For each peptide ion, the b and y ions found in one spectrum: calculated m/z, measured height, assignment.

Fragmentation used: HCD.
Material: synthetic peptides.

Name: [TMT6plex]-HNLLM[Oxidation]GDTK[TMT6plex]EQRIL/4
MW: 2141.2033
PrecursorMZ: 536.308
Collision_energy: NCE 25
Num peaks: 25
132.102 1 y1
241.140 16 b2++
297.682 76 b3++
354.224 30 b4++
367.229 6 b1
427.741 22 b5++
456.252 2 b6++
479.264 11 y10+++
481.272 13 b2
495.615 3 b9+++
513.766 2 b7++
516.959 25 y11+++
529.346 4 y4
538.629 3 b10+++
554.653 2 y12+++
558.851 12 y7++
592.668 2 y13+++
594.356 30 b3
616.364 5 y8++
644.875 52 y9++
658.388 2 y5
707.440 6 b4
718.392 100 y10++
774.935 26 y11++
831.477 1 y12++

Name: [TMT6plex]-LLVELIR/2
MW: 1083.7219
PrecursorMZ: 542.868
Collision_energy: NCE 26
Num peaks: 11
175.119 100 y1
343.254 36 b1
401.287 72 y3
456.338 20 b2
530.330 8 y4
555.407 16 b3
629.398 21 y5
684.449 93 b4
742.482 37 y6
797.533 90 b5
910.617 78 b6

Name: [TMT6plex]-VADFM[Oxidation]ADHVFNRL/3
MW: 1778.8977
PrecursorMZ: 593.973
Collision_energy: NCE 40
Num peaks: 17
132.102 3 y1
288.203 4 y2
329.239 19 b1
393.224 9 y6++
400.276 14 b2
402.246 6 y3
486.257 1 y8++
515.303 100 b3
549.314 49 y4
566.768 2 b8++
648.383 35 y5
662.371 42 b4
785.442 20 y6
809.406 3 b5
900.469 6 y7
971.506 4 y8
995.471 3 b7

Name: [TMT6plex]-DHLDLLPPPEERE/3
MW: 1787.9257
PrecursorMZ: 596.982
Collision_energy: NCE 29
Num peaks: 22
298.174 3 b3++
304.162 2 y2
330.153 4 y5++
345.197 2 b1
355.687 100 b4++
378.680 29 y6++
412.229 80 b5++
427.206 81 y7++
433.204 4 y3
468.771 11 b6++
482.256 6 b2
483.748 1 y8++
517.298 2 b7++
562.247 1 y4
595.340 3 b3
659.299 15 y5
710.367 18 b4
756.352 22 y6
823.451 23 b5
853.405 74 y7
936.535 25 b6
966.489 2 y8

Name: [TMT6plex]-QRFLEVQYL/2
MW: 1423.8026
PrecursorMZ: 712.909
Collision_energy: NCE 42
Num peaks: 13
132.102 10 y1
295.165 16 y2
358.229 9 b1
387.745 9 b4++
452.266 100 b5++
501.800 19 b6++
514.330 7 b2
565.830 30 b7++
661.398 3 b3
774.482 8 b4
903.525 56 b5
1002.593 15 b6
1130.652 9 b7

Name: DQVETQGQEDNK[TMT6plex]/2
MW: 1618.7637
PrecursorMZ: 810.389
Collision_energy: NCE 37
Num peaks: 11
244.093 100 b2
343.161 20 b3
376.276 18 y1
490.319 53 y2
605.346 22 y3
734.388 27 y4
862.447 12 y5
919.468 49 y6
1047.527 18 y7
1148.574 26 y8
1277.617 14 y9

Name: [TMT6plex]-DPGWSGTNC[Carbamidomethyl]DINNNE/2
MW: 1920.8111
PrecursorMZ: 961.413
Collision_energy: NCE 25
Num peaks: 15
148.060 5 y1
262.103 33 y2
345.197 90 b1
376.146 17 y3
490.189 48 y4
499.271 20 b3
603.273 6 y5
685.351 100 b4
772.383 47 b5
829.404 14 b6
930.452 32 b7
1044.495 24 b8
1204.525 11 b9
1319.552 32 b10
1432.636 50 b11

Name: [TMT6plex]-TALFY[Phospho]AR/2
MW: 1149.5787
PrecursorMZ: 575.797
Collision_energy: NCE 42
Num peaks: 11
175.119 100 y1
246.156 15 y2
331.218 32 b1
402.255 52 b2
489.186 8 y3
515.339 62 b3
636.254 10 y4
662.407 32 b4
749.338 8 y5
820.375 11 y6
905.437 6 b5

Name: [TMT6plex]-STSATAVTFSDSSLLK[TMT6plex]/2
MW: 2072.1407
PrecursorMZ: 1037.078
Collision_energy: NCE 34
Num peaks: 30
317.202 27 b1
376.276 100 y1
418.250 25 b2
489.360 53 y2
505.282 35 b3
576.319 49 b4
602.444 19 y3
677.367 52 b5
689.476 14 y4
748.404 80 b6
776.508 85 y5
847.472 87 b7
891.535 13 y6
948.520 40 b8
978.567 36 y7
1095.588 11 b9
1125.635 28 y8
1182.620 7 b10
1226.683 63 y9
1297.647 37 b11
1325.751 28 y10
1384.679 6 b12
1396.788 21 y11
1471.711 7 b13
1497.836 16 y12
1568.873 7 y13
1584.795 8 b14
1655.905 4 y14
1697.880 6 b15
1756.953 3 y15

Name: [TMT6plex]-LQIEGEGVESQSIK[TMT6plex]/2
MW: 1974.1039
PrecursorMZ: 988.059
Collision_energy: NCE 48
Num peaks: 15
343.254 89 b1
376.276 41 y1
471.313 100 b2
489.360 11 y2
576.392 12 y3
584.397 17 b3
704.450 1 y4
713.440 18 b4
770.461 8 b5
791.482 3 y5
899.504 9 b6
920.525 2 y6
956.525 13 b7
1055.593 2 b8
1184.636 2 b9

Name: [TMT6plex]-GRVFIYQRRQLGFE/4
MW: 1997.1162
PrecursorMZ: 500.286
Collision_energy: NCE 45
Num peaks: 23
148.060 100 y1
222.150 74 b2++
271.684 6 b3++
287.192 20 b1
295.129 29 y2
345.218 35 b4++
352.150 2 y3
401.760 42 b5++
417.250 14 b8+++
469.284 69 b9+++
483.292 33 b6++
511.970 8 b10+++
547.321 21 b7++
549.665 7 b11+++
568.672 6 b12+++
571.318 6 y13+++
598.812 25 y9++
625.372 23 b8++
655.354 33 y10++
689.430 4 b4
728.888 26 y11++
749.394 6 y6
778.423 6 y12++

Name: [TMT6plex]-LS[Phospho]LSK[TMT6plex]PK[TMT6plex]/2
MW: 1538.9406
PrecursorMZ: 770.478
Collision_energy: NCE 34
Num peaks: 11
343.254 38 b1
376.276 44 y1
459.313 6 y4++
473.328 100 y2
510.253 4 b2
515.855 16 y5++
534.317 4 b5++
830.586 12 y3
917.618 18 y4
1030.703 20 y5
1067.627 3 b5